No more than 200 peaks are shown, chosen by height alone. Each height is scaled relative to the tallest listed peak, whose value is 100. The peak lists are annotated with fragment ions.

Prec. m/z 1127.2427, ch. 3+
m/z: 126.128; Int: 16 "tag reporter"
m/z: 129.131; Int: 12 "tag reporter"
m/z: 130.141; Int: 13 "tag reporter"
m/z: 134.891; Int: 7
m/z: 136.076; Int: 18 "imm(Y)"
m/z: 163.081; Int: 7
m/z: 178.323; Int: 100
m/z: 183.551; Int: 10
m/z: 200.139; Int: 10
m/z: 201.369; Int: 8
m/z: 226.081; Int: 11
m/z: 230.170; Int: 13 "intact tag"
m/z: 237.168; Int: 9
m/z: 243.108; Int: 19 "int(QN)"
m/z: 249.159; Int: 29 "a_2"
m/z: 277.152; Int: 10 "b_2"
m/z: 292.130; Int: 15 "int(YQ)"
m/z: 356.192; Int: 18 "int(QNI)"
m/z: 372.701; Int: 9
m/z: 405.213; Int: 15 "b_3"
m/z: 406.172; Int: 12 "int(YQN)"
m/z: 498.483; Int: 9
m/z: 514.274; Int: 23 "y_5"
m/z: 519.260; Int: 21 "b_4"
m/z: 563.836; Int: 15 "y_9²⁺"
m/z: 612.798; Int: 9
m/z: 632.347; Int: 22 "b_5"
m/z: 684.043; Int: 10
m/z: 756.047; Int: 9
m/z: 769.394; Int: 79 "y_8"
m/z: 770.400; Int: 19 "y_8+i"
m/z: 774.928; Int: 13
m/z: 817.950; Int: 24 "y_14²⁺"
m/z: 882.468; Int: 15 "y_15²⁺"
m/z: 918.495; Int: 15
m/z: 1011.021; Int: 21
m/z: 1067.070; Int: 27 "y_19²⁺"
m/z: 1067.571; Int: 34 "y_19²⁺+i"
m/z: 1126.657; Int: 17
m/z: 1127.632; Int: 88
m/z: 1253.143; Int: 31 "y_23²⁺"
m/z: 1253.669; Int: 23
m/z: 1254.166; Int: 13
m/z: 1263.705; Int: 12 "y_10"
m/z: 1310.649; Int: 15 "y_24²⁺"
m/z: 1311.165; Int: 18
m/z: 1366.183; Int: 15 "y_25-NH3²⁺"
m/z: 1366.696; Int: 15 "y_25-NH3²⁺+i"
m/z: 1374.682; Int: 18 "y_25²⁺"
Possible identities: {"IYQNIQDGSLDLNAAESGVQHK[TMT6plex]PSAPQGGR": 0.90}
Formula: C141[13C]4H232N43[15N]O49
Protein match: Ras-related protein Rab-14 (RAB14, P61106)
Protein's organism: Homo sapiens
Measured neutral mass: 3378.706 Da

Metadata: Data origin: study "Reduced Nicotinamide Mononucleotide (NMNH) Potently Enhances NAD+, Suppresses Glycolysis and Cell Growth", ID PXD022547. Organism of origin: Homo sapiens. Peptides were generated by digestion with trypsin. Mass spectrometer Orbitrap Fusion Lumos, fragmentation HCD.